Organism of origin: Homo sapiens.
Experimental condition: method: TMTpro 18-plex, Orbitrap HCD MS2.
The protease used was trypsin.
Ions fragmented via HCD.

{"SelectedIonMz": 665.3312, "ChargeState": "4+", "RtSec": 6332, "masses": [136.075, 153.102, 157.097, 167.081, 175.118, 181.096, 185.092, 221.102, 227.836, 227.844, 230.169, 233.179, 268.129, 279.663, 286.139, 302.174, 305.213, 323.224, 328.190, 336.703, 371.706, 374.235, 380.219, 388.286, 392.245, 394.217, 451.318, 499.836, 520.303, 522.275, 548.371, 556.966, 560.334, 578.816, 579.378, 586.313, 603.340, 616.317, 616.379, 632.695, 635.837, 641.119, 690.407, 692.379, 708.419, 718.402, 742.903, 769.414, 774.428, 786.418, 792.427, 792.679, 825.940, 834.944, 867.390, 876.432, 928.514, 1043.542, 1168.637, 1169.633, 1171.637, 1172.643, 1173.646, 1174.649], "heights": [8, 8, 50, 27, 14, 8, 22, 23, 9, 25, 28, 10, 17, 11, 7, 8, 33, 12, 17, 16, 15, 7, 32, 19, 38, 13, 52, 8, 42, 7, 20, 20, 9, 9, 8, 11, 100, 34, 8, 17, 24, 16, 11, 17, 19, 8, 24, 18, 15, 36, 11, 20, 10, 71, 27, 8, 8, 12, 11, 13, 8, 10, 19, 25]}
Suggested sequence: (+304.21)-IAC(+57.02)HEEPVM(+15.99)DLDFDSQK(+304.21)
P(correct): 0.90
Alternative assignments: -
Modifications: a TMTpro tag on the N-terminus, carbamidomethylation on C3, oxidation on M9 and a TMTpro tag on K17; Formula: C102[13C]14H182N24[15N]4O38S2; Calculated mass: 2657.2962 Da; Error: -0.2 ppm; Bonds covered: 6 of 16; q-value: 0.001; Taxon: Homo sapiens; Order taken from the database: I1-H4, E5-D10, F13-S15
What each peak is:
451.32	y1
579.38	y2
928.51	y5
1043.54	y6
522.28	y6^2
578.82	y7^2
786.42	b4